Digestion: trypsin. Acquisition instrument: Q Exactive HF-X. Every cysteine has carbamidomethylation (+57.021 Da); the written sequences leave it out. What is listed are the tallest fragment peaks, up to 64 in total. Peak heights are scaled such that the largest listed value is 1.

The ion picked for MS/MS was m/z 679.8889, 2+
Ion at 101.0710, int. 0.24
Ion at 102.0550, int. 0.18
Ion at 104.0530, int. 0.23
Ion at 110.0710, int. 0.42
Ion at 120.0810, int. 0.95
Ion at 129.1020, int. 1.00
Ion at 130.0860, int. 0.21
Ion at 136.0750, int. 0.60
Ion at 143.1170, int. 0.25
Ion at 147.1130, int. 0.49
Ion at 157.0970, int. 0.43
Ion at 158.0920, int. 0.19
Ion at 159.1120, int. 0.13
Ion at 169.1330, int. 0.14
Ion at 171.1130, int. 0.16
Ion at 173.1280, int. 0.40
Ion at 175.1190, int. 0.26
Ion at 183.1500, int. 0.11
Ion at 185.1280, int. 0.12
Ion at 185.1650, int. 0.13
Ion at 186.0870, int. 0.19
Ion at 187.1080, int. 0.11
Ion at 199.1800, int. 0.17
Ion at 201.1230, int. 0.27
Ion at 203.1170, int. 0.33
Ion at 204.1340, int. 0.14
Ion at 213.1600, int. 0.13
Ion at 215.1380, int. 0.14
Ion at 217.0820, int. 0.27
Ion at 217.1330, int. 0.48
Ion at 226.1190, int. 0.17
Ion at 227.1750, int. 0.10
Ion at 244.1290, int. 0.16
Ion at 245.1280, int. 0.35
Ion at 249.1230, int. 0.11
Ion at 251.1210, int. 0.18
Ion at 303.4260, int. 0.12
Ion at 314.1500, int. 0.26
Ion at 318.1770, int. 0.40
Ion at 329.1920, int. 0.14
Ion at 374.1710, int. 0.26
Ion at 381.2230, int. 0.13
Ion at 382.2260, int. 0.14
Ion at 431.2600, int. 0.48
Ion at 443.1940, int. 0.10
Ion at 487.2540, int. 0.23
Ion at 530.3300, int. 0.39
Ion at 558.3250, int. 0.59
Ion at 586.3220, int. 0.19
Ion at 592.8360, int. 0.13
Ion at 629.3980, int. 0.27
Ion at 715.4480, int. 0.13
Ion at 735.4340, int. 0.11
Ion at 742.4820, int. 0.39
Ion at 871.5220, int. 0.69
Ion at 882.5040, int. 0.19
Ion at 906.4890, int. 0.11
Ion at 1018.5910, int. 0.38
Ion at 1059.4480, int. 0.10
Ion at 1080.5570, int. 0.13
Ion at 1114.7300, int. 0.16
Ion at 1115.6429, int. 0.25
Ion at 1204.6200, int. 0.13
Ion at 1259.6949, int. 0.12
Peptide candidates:
  VGSPFELVVIGNK - 0.99
Modified residues: none; Formula: C63H103N15O18; Calculated monoisotopic mass: 1357.7606 Da; Precursor error: +2.0 ppm; Measured neutral mass: 1357.763 Da
Ion assignments: a2 = 129.10; immonium F = 120.08; y8 = 871.52; y10^2 = 558.33; y1 = 147.11; int. PF-CO = 217.13; y4 = 431.26; b2 = 157.10; y3 = 318.18; y5 = 530.33; y7 = 742.48; y9 = 1018.59; int. PF = 245.13; y6 = 629.40; int. PFE = 374.17; int. IG-CO = 143.12; y10 = 1115.64; int. PFEL = 487.25; y1-NH3 = 130.09; int. PFELV = 586.32; immonium E = 102.06; b3-H2O = 226.12; b3 = 244.13; int. IG = 171.11; int. LV = 213.16; int. LV-CO = 185.17; y11-H2O^2 = 592.84; y12 = 1259.69